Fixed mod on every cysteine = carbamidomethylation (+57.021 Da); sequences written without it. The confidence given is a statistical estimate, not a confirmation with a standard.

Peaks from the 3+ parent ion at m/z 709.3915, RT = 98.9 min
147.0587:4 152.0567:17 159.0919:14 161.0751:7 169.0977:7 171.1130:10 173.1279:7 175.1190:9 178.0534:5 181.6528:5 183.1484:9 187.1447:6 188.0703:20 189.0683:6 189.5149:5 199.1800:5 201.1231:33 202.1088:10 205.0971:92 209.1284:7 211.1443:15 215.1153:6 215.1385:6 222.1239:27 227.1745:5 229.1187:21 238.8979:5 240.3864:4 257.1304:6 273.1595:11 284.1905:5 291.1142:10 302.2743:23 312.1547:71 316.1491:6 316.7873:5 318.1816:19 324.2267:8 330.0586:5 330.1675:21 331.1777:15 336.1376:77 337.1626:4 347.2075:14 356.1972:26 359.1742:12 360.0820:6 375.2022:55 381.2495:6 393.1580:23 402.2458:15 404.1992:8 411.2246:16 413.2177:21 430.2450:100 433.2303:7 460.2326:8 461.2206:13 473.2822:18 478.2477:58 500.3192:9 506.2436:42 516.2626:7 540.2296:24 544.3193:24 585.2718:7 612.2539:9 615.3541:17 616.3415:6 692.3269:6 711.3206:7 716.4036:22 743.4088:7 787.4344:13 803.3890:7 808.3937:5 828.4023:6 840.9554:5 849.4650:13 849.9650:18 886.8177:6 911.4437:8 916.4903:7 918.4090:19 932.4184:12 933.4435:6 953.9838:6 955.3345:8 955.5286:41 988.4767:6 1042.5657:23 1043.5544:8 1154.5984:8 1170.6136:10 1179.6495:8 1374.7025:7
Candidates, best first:
1. DLTVPLLGFQSPAATAAAAVGR - very strong
Mass error: -0.2 ppm
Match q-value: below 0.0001
Taxon: Ectocarpus siliculosus
Observed mass: 2125.153 Da
Order not fixed by the main ion series: D1-L2, P5-L7, G8-F9, P12-A13, A19-G21
Explained peaks: 175.12 [y1], 402.25 [y4], 473.28 [y5], 544.32 [y6], 615.35 [y7], 716.40 [y8], 787.43 [y9], 955.53 [y11], 1042.57 [y12], 1170.61 [y13], 1374.70 [y15], 849.47 [y18^2], 229.12 [b2], 330.17 [b3], 215.12 [y2-NH3], 840.96 [y18-NH3^2], 312.15 [b3-H2O], 411.22 [b4-H2O], 1154.60 [b11-NH3], 201.12 [a2], 318.18 [internal LGF], 324.23 [internal PLL], 381.25 [internal PLLG], 849.97 [y18^2 isotope]

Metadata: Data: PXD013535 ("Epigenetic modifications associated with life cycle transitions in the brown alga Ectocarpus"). Taxon: Ectocarpus siliculosus. Recorded for this sample: strain: Ec32; material: histones from isolated nuclei; extract: acid-extracted histones, SDS-PAGE gel band, protease digest. The enzyme used for digestion was trypsin. The peptide ions were fragmented by HCD; the mass spectrometer was Q Exactive HF-X.